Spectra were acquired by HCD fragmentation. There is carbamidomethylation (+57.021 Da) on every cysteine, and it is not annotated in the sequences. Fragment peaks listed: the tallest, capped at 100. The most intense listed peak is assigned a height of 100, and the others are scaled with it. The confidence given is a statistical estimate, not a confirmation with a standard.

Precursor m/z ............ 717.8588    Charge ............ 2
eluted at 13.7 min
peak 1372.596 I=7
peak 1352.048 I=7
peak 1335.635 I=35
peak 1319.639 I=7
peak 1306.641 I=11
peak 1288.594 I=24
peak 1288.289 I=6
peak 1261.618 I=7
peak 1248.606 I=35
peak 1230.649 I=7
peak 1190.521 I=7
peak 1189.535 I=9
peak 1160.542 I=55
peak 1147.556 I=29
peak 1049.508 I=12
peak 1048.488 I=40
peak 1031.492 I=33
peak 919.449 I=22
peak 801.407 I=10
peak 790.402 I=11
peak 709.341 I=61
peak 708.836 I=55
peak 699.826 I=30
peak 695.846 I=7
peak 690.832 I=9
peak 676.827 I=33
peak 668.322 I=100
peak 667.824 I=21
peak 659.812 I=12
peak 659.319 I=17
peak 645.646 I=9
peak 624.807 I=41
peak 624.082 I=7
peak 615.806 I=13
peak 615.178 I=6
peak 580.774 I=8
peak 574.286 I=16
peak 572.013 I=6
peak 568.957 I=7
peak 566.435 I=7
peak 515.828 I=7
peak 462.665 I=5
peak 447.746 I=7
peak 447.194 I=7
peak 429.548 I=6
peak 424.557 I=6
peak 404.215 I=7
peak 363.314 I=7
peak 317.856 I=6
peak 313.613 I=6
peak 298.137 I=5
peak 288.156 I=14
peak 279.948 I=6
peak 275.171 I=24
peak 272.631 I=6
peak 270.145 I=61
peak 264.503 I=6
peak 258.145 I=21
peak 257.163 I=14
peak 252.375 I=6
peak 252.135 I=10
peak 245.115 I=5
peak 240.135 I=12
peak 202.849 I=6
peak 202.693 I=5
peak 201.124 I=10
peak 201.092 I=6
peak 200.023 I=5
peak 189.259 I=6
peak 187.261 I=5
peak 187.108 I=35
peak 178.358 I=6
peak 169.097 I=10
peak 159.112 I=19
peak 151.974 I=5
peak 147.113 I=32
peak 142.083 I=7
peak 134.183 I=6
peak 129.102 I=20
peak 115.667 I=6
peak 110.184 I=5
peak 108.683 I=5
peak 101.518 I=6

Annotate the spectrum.
y1 +K	147.113
y2 +Q	275.171
y3 +E	404.215
y6 +RTE	790.402
y7 +E	919.449
y8 +E	1048.488
y9 +V	1147.556
y9++	574.286
y10 +T	1248.606
y10++	624.807
y11 +S	1335.635
y11++	668.322
b2 +VS	187.108
b3 +T	288.156
b7	801.407
b9 +TE	1031.492
b10 +E	1160.542
b10++	580.774
b11 +Q	1288.594
y1-H2O	129.102
y2-H2O	257.163
y2-NH3	258.145
y10-H2O++	615.806
y11-H2O++	659.319
y11-NH3++	659.812
b2-H2O	169.097
b3-H2O	270.145
a2	159.112
precursor-NH3++	709.341
int TV	201.124

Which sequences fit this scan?
VSTVEERTEEQK
Confidence: 99%

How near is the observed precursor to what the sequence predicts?
Since the calculated m/z is 717.8572, the error works out to +2.3 ppm.

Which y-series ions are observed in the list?
y1, y2, y3, y6, y7, y8, y9, y10 and y11.

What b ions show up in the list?
b2, b3, b7, b9, b10 and b11.